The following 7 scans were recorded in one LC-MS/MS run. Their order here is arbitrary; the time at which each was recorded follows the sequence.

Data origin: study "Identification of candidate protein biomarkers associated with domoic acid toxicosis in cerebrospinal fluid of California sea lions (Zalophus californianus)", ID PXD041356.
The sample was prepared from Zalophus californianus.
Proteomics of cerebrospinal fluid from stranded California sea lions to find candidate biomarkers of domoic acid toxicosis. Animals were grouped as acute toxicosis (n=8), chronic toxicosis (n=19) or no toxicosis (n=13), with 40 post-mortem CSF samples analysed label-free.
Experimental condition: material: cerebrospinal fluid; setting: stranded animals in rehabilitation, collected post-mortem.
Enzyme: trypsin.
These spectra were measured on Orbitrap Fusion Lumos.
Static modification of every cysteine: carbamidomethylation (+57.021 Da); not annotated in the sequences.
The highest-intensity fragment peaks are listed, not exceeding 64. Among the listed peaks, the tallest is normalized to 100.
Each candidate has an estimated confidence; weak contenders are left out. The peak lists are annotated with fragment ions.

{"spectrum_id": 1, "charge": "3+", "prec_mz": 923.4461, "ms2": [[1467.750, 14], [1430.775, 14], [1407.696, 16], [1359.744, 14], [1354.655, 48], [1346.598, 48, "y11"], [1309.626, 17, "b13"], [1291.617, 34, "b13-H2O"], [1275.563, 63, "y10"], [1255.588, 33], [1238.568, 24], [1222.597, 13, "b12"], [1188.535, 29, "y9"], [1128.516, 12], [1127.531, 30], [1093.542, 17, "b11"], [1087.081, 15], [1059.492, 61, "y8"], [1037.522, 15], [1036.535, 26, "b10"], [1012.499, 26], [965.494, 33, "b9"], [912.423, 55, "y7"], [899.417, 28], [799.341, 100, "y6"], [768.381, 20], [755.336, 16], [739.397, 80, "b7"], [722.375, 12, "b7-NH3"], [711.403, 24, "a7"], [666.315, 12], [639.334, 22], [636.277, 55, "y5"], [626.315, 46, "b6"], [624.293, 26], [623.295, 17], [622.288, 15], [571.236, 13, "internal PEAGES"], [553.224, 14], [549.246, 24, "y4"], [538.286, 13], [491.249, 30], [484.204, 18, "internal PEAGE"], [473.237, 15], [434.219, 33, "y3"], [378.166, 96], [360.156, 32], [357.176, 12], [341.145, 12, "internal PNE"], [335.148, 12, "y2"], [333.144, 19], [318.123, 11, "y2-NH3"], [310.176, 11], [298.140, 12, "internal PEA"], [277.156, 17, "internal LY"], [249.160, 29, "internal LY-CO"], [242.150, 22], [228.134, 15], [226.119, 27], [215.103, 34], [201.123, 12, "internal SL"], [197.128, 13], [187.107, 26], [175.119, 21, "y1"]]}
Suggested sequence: LPNETALPEAGESLASEFLYSDVCR, 98%
Probable co-eluting peptide: DVYIVQDLMETDLYK, 2+, precursor 922.96. Ions: 215.10 is b2 | 310.18 is y2 | 378.17 is b3 | 491.25 is b4 | 538.29 is y4 | 639.33 is y5 | 768.38 is y6 | 899.42 is y7 | 1012.50 is y8 | 1127.53 is y9 | 1255.59 is y10 | 1354.66 is y11
Retention time: 74.5 min

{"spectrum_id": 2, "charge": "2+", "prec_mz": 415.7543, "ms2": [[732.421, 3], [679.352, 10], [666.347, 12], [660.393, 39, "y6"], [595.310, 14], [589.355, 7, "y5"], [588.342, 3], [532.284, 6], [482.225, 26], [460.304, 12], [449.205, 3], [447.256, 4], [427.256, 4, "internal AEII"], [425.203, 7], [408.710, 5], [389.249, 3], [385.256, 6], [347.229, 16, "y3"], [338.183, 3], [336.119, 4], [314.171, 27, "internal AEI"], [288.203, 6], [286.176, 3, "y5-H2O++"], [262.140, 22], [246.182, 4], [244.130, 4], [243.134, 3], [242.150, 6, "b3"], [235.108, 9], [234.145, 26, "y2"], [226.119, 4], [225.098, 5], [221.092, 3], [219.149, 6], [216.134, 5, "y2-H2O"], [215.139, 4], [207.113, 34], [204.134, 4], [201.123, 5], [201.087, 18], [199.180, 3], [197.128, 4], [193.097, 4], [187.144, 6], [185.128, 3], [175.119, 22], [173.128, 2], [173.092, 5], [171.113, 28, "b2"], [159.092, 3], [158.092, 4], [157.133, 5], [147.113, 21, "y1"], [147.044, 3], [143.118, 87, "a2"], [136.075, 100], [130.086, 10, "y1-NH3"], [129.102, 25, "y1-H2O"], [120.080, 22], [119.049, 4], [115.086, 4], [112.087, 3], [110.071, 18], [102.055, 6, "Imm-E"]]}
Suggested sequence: AVAEIISK, 99%
Retention time: 33.6 min

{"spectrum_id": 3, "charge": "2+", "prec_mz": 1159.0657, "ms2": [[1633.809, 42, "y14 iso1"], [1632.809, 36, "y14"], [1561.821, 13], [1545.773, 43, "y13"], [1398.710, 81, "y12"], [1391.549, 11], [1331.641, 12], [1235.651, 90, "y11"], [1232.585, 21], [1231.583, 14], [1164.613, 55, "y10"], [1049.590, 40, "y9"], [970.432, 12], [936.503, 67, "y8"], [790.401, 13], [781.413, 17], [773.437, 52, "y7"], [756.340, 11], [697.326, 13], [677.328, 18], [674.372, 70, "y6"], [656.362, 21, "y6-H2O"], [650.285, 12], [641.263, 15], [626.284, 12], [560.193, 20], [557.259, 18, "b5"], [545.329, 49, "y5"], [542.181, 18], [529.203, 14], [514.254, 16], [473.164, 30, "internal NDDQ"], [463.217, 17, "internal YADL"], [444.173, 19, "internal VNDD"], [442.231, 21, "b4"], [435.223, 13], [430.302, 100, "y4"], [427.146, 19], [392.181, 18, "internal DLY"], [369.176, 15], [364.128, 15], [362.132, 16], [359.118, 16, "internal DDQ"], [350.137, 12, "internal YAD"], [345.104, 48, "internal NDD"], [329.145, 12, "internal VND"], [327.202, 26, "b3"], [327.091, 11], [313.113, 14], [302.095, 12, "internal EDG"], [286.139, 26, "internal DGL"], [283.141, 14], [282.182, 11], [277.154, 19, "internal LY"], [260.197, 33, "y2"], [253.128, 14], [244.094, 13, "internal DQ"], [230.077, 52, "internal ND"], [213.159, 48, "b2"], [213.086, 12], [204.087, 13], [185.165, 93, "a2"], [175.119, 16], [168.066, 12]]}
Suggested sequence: IVNDDQSFYADLYVEDGLIK, 99%
Retention time: 72.0 min

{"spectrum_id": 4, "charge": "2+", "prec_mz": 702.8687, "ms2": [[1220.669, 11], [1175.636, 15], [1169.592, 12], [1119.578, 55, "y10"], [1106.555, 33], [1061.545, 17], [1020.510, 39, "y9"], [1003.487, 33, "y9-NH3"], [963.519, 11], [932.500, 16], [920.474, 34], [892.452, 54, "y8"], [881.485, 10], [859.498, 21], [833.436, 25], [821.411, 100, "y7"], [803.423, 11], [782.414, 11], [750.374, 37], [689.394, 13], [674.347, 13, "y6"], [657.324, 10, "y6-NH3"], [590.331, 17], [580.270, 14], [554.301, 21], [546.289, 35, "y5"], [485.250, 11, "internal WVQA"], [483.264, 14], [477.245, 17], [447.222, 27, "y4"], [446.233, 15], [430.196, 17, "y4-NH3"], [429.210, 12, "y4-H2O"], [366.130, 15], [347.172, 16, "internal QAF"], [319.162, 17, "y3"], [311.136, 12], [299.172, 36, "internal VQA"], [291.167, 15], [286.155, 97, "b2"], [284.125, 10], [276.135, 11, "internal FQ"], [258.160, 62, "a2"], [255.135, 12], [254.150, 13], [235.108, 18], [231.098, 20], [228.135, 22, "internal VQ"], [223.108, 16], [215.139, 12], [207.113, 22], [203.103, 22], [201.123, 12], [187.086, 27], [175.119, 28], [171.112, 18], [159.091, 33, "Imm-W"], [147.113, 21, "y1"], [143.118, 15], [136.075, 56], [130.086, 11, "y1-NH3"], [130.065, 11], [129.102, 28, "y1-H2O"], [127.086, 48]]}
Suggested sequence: VWVQAFQVQGDK, 99%
Probable co-eluting peptide: TESTQGLVLWSGK, 2+, precursor 703.37. Ions: 231.10 is b2 | 291.17 is y3 | 477.25 is y4 | 590.33 is y5 | 689.39 is y6 | 859.50 is y8 | 1175.64 is y11
Retention time: 55.9 min

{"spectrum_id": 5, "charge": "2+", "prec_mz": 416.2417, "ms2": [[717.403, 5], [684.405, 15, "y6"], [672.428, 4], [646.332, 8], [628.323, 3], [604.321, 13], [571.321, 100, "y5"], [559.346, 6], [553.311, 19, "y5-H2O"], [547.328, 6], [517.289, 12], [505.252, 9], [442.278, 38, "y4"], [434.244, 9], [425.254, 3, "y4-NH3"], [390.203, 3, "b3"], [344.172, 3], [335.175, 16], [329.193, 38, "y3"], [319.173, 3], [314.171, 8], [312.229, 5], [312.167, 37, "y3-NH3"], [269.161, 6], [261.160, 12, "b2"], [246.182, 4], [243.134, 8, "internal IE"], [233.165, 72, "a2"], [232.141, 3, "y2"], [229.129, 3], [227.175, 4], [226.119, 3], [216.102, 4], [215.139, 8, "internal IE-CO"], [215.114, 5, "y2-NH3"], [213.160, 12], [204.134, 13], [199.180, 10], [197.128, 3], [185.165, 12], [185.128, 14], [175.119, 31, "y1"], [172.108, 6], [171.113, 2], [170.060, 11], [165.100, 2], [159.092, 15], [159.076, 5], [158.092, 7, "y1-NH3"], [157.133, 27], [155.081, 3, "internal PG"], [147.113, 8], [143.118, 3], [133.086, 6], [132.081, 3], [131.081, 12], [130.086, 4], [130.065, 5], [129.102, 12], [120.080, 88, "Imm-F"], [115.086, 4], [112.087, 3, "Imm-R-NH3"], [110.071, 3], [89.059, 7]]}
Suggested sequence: FIELPGR, 99%
Retention time: 47.3 min

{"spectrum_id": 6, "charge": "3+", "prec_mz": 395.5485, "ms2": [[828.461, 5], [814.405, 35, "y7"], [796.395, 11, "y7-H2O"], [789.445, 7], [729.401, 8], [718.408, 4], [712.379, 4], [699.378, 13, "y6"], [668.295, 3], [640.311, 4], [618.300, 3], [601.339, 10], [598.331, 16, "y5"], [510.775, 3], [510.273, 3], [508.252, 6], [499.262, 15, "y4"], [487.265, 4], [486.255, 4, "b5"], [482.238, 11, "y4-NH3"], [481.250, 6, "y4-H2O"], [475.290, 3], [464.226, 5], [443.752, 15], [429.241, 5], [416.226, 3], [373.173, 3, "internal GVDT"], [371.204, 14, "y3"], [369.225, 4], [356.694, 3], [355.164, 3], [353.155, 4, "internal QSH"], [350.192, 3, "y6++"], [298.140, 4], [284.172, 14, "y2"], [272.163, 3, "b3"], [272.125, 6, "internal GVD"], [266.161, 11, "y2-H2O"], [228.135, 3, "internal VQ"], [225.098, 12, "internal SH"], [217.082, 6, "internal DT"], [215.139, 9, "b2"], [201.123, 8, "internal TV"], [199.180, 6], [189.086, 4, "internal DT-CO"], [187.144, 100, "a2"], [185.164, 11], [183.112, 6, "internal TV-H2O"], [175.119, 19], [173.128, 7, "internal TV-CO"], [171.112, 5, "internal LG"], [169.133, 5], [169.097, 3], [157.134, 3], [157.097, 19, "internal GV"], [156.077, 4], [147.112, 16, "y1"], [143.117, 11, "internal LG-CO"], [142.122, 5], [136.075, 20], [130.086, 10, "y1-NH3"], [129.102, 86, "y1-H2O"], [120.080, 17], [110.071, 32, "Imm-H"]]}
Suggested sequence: TLGVDTVQSHK, 99%
Retention time: 29.2 min

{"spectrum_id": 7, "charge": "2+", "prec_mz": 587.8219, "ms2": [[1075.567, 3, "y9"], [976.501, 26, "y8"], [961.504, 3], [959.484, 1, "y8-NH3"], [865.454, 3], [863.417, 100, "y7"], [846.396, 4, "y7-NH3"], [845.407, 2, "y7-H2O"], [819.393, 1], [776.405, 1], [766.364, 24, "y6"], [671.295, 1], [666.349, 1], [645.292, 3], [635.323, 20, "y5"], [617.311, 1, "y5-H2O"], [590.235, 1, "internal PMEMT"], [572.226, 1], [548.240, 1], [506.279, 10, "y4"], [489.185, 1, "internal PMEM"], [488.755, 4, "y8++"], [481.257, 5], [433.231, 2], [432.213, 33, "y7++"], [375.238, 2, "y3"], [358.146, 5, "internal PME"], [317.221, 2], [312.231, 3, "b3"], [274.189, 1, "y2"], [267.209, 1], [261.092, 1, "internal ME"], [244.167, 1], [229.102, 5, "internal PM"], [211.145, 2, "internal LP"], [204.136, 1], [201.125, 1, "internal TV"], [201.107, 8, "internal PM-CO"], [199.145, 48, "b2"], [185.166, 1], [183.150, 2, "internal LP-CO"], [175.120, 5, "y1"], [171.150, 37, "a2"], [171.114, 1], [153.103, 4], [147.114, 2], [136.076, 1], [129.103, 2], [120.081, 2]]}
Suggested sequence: VVLPMEMTVR, 99%
Retention time: 59.2 min